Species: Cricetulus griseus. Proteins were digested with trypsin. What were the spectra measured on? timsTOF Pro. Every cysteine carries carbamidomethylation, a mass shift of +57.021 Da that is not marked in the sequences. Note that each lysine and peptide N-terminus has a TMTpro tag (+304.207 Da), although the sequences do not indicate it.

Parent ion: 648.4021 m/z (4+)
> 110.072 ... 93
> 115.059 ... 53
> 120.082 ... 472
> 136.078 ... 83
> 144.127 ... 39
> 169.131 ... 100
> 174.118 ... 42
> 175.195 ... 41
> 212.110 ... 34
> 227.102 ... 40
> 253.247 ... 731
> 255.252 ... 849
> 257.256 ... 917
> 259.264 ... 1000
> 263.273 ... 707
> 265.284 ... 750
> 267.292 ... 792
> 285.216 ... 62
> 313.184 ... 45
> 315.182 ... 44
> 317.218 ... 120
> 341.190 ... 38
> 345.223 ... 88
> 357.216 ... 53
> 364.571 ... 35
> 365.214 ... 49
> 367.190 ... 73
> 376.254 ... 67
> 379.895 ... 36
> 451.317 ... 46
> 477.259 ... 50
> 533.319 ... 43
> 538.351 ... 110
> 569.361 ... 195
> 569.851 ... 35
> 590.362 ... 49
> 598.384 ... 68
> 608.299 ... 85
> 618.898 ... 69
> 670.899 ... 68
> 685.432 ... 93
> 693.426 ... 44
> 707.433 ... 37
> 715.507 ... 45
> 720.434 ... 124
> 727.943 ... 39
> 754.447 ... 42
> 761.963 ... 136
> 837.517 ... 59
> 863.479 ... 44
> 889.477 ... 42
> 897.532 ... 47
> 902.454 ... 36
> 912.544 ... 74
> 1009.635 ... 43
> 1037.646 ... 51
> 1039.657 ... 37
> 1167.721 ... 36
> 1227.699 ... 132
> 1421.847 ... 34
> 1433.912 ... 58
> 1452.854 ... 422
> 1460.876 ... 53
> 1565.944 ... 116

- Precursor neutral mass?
  2589.579 Da, from (m/z − 1.00728) × 4.

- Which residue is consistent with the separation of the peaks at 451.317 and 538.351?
  The step is 87.034; serine (S) has residue mass 87.032 and matches it.

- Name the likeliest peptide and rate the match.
  ALTDKVTDLLGGLFSK - fairly confident

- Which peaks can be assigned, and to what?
  Imm-F 120.082; b1 376.254; y1 451.317; y2 538.351; b5²⁺ 569.361; y8²⁺ 569.851; b6²⁺ 618.898; y3 685.432; y5-H2O 837.517; y6 912.544; b8 1452.854; b9 1565.944

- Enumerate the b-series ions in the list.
  b1, b5, b6, b8 and b9.

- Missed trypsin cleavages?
  The sequence shows 1: after K5.

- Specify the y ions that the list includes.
  y1, y2, y3, y6 and y8.

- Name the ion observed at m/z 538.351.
  You are looking at y2 at m/z 538.351, which corresponds to the last 2 residues (SK), charge 1+.